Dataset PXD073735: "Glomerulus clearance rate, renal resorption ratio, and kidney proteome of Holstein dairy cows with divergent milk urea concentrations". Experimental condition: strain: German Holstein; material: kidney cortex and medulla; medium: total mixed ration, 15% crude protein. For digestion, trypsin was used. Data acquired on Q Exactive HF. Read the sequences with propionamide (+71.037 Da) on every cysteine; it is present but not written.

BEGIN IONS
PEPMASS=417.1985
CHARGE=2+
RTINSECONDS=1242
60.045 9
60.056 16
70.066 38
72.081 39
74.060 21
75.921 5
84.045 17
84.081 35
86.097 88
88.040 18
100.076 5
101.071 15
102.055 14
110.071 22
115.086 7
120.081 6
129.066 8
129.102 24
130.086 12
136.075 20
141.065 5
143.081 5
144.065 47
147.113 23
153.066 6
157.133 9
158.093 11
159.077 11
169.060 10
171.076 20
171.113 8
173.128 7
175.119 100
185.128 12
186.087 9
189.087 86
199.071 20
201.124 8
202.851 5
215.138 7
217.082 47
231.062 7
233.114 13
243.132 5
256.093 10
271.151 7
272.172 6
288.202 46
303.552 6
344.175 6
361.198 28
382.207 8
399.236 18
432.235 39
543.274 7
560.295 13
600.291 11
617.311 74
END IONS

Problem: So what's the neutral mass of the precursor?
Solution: 832.382 Da, the result of (m/z minus 1.00728) times 2.

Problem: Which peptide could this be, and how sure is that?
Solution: DTGQAWR
Estimated probability: 0.99

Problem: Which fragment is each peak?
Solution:
  175.119 y1+
  361.198 y2+
  432.235 y3+
  560.295 y4+
  617.311 y5+
  217.082 b2+
  158.093 y1-NH3+
  344.175 y2-NH3+
  600.291 y5-NH3+
  199.071 b2-H2O+
  256.093 b3-H2O+
  88.040 a1+
  189.087 a2+
  74.060 immonium T
  84.045 immonium Q-NH3
  101.071 immonium Q

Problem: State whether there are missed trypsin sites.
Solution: Zero missed sites.

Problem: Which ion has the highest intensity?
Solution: The peak at m/z 175.119 comes from y1+, that is, the last residue (R), charge 1+.

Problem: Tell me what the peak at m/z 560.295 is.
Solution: m/z 560.295 represents y4+, namely the last 4 residues (QAWR), charge 1+.

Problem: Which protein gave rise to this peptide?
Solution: Solute carrier family 34 member 3 (SLC34A3, G3MXY5), residues 52 to 58.